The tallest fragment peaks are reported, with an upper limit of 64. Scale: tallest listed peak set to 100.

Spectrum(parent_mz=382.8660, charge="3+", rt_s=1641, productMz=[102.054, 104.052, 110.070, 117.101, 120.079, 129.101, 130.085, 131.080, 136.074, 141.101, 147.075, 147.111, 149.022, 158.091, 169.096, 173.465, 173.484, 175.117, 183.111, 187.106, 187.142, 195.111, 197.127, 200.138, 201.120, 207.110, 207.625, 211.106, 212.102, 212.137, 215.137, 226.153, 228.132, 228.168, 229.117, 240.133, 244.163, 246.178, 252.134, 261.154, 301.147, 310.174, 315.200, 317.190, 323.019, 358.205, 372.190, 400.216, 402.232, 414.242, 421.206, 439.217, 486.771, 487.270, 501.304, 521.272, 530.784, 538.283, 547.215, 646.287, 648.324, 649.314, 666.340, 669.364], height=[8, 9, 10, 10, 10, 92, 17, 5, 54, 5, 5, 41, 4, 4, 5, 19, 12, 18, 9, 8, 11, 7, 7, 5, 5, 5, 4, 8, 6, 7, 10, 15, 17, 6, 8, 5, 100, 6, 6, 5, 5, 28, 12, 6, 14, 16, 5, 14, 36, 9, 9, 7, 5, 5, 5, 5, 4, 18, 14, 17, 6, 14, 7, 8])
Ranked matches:
* VKGDMDVSAPK (confidence 0.99)
Precursor error: +1.0 ppm
Intensity explained: 43%
Measured neutral mass: 1145.576 Da
Order not shown by the fragments: V1-K2, G3-D4, M5-D6
Labelled peaks: 147.111 y1; 244.163 y2; 315.200 y3; 402.232 y4; 501.304 y5; 228.168 b2; 400.216 b4; 646.287 b6; 129.101 y1-H2O; 130.085 y1-NH3; 226.153 y2-H2O; 301.147 int. KGD; 104.052 immonium M

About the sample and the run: Biological source: Labeo rohita. Recorded for this sample: material: intestine tissue; treatment: vehicle (PBS injection); time: 48 hours post infection. Digest: trypsin. Run on Orbitrap Fusion, fragmented with HCD.